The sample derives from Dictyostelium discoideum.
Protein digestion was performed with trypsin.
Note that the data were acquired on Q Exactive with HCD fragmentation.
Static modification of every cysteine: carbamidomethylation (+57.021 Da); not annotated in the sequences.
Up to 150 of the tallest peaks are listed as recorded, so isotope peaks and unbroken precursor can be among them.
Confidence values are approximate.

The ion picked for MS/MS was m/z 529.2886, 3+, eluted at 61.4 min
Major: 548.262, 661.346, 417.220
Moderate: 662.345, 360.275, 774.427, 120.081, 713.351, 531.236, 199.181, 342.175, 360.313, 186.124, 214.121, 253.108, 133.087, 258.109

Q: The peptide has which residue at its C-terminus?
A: Arginine, i.e. R.

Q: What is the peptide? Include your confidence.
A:
- NVQELEVLLMQNR	almost certain

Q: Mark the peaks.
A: 417.220 [y3], 548.262 [y4], 661.346 [y5], 774.427 [y6], 214.121 [b2], 342.175 [b3], 713.351 [b6], 531.236 [y4-17], 186.124 [a2], 258.109 [int(QE)], 662.345 [y5 isotope]

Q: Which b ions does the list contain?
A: b2, b3 and b6.

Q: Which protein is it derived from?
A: Large ribosomal subunit protein eL32 (rpl32, Q55AB5), residues 79 to 91.